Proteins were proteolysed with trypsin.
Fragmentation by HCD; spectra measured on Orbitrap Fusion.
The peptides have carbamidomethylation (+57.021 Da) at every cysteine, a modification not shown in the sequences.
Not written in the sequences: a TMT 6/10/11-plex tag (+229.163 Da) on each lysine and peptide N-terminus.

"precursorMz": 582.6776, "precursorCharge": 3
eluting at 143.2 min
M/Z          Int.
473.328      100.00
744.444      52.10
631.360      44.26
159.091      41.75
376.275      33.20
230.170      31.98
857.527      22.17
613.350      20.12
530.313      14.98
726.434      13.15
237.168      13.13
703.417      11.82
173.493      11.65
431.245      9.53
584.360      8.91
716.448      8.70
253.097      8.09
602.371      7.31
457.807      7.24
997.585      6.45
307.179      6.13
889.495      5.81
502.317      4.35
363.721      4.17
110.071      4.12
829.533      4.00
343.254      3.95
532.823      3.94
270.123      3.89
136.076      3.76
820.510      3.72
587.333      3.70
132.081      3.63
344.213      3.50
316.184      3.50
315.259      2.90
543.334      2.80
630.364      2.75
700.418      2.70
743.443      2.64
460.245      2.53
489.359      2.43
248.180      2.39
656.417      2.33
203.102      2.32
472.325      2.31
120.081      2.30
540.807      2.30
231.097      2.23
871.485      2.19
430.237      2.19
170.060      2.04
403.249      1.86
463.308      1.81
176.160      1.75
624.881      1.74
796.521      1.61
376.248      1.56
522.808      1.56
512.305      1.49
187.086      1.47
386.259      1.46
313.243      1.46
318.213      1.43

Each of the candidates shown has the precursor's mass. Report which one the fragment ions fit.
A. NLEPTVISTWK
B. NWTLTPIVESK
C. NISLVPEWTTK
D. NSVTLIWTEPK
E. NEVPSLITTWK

D, sequence NSVTLIWTEPK. Match counts for b and y ions: 2 for A, 3 for B, 2 for C, 12 for D and 2 for E.

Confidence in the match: almost certain
Peak assignments: 473.328 is y2 | 744.444 is b5 | 631.360 is b4 | 159.091 is imm W | 376.275 is y1 | 230.170 is cleaved tag | 857.527 is b6 | 613.350 is b4-H2O | 530.313 is b3 | 726.434 is b5-H2O | 237.168 is y2++ | 703.417 is y4 | 431.245 is b2 | 584.360 is y3-H2O | 716.448 is a5 | 602.371 is y3 | 889.495 is y5 | 502.317 is a3 | 829.533 is a6 | 344.213 is b1 | 203.102 is internal TE-CO | 231.097 is internal TE | 871.485 is y5-H2O | 403.249 is a2 | 512.305 is b3-H2O